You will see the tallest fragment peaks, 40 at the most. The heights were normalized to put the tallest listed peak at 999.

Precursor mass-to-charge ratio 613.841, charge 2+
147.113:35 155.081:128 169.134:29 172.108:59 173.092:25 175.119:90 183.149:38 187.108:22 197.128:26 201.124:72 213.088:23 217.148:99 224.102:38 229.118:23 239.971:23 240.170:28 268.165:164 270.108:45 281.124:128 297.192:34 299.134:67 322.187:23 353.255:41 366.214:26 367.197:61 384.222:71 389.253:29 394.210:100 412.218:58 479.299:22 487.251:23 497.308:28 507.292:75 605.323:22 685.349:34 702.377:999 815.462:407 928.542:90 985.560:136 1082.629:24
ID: SGPGLLPSEITR
Estimated confidence: secure, 99%
Modified residues: none; Formula: C53H91N15O18; Theoretical neutral mass: 1225.6667 Da; Explained intensity: 77%; Backbone bonds with an ion: 8 of 11; Source protein: PHD and RING finger domain-containing protein 1 (PHRF1, Q9P1Y6); Protein positions: 850-861; Species: Homo sapiens
Explained peaks: {"y1 +R": 175.119, "y3 +IT": 389.253, "y5 +SE": 605.323, "y6 +P": 702.377, "y7 +L": 815.462, "y8 +L": 928.542, "y9 +G": 985.560, "y10 +P": 1082.629, "b4": 299.134, "b5 +L": 412.218, "y6-NH3": 685.349, "b3-H2O": 224.102, "b4-H2O": 281.124, "b5-H2O": 394.210, "b6-H2O": 507.292, "a5": 384.222, "internal GP": 155.081, "internal PGL": 268.165}

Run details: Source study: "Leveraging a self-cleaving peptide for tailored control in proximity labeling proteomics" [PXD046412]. The sample originates from Homo sapiens. Cleaved with trypsin. These spectra were measured on Q Exactive HF. Note that fragments of known charge are reported as if singly charged.